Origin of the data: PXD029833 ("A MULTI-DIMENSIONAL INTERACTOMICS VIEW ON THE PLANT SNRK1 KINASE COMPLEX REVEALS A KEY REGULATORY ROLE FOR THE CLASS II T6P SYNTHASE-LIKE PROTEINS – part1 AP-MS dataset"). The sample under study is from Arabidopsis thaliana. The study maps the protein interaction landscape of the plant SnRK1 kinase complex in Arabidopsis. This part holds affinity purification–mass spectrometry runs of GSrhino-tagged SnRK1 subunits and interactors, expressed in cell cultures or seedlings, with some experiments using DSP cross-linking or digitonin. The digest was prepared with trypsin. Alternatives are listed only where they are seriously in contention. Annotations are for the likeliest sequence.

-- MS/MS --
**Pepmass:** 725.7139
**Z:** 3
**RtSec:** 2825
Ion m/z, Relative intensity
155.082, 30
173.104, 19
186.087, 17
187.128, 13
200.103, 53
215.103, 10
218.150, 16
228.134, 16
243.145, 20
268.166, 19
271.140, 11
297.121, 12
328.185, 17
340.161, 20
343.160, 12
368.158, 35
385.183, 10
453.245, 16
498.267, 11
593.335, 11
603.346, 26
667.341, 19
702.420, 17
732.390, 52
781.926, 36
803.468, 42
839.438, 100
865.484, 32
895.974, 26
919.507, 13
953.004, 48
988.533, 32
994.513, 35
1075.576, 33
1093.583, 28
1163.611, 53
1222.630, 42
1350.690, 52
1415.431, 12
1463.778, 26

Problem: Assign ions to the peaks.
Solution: 218.150 -> y2 +AK, 603.346 -> y5 +KQE, 702.420 -> y6 +V, 865.484 -> y7 +Y, 994.513 -> y8 +E, 1093.583 -> y9 +V, 1222.630 -> y10 +E, 1350.690 -> y11 +Q, 1463.778 -> y12 +I, 732.390 -> y12^2, 781.926 -> y13^2 +V, 839.438 -> y14^2 +D, 895.974 -> y15^2 +L, 953.004 -> y16^2 +N, 200.103 -> b3 +AGA, 271.140 -> b4 +A, 385.183 -> b5 +N, 498.267 -> b6 +L, 1075.576 -> y9-18, 667.341 -> y11-17^2, 368.158 -> b5-17, 1163.611 -> b12-18, 243.145 -> a4, 186.087 -> internal AN, 215.103 -> internal DV, 228.134 -> internal NL, 328.185 -> internal LDV, 343.160 -> internal NLD

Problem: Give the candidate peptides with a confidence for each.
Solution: AGAANLDVIQEVEYVKQEAK, 0.99

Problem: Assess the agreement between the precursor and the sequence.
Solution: The expected m/z is 725.7146, making the error -0.9 ppm.

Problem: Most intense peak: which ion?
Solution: Ion y14^2 is the peak at m/z 839.438: the last 14 residues (DVIQEVEYVKQEAK), charge 2+.

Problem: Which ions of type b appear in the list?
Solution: b3, b4, b5 and b6.

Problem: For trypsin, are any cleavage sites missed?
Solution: 1 found, after K16.